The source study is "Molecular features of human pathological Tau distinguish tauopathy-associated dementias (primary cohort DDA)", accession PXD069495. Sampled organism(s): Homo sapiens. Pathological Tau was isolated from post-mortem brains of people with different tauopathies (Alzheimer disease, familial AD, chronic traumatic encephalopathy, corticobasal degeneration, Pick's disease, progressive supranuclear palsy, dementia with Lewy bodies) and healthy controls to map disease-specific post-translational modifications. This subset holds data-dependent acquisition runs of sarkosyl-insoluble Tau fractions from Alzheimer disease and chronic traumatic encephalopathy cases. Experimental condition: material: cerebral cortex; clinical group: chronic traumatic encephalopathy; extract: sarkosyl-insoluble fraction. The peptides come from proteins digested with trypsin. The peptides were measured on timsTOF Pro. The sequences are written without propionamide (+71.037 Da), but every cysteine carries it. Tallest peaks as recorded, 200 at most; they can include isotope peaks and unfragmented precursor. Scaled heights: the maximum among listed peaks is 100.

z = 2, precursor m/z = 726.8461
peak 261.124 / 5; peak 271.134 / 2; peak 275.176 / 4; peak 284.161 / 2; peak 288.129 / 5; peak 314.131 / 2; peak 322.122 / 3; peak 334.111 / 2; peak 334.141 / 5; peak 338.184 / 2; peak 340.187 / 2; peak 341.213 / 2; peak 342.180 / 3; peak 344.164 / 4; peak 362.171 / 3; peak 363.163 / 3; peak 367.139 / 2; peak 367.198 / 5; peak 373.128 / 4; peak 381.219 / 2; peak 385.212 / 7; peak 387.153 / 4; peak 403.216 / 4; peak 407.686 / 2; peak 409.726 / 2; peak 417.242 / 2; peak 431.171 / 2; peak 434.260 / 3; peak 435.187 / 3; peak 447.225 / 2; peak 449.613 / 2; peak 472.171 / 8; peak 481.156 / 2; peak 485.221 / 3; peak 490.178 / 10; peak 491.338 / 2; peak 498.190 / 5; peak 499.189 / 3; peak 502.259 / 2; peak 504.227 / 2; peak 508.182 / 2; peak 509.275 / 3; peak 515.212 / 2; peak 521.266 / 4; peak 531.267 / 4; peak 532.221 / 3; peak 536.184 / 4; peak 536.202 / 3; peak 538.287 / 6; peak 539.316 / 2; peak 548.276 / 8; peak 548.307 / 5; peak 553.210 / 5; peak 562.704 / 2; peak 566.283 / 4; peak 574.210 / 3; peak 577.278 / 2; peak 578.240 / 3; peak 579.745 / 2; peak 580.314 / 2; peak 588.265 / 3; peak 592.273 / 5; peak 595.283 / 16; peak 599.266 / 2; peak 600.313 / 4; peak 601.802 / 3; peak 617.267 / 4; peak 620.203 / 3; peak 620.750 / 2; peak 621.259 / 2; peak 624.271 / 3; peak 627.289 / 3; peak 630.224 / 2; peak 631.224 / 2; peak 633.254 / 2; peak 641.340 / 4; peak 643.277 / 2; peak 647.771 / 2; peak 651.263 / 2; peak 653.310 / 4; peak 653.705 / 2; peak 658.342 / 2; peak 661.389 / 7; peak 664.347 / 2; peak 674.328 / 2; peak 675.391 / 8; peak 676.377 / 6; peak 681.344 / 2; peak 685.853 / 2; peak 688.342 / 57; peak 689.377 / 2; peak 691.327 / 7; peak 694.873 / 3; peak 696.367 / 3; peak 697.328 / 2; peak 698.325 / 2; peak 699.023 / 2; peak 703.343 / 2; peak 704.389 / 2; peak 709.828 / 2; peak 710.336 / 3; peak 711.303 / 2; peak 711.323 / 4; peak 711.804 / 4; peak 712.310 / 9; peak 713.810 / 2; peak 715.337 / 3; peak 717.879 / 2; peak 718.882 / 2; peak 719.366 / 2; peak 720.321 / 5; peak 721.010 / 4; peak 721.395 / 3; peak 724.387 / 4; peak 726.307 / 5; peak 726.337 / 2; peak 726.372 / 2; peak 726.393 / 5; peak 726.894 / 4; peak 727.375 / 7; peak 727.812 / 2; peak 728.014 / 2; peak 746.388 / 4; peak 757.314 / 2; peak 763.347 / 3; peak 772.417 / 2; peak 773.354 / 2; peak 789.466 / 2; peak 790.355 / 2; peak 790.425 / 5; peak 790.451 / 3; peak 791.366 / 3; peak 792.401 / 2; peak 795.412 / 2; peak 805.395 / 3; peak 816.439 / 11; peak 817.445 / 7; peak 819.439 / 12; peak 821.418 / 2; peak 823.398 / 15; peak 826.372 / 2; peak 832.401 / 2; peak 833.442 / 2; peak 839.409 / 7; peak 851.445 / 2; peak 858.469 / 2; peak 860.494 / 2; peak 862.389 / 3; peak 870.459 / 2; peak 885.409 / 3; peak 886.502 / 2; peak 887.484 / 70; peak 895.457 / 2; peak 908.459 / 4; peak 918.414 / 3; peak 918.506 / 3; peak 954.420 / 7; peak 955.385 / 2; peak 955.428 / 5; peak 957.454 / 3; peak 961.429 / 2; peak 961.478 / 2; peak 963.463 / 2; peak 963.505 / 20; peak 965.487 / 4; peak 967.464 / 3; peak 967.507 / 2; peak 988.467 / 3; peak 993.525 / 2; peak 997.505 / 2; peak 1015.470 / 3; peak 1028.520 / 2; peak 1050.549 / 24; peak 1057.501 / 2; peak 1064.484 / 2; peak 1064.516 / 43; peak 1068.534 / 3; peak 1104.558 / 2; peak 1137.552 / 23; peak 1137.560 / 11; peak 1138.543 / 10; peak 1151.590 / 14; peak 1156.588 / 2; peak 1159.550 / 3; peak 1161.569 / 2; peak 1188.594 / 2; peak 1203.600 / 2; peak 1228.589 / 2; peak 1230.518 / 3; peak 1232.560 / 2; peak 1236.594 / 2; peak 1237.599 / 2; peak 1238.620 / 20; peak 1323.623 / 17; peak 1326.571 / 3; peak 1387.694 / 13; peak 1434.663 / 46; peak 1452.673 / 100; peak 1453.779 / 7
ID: EWCFKPCEIR
Conf.: 99%
Formula: C65H97N17O17S2; Calculated mass: 1451.6690 Da; Precursor error: +6.0 ppm; Share of listed intensity explained: 23%; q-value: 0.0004; Species: Homo sapiens; Residues whose order the peaks leave open: E8-R10
Matched peaks: 417.242 y3, 490.178 b3, 653.310 y9-H2O²⁺, 688.342 y5, 816.439 y6, 817.445 y6 iso1, 862.389 b6, 963.505 y7, 1137.552 y8, 1323.623 y9, 1452.673 prec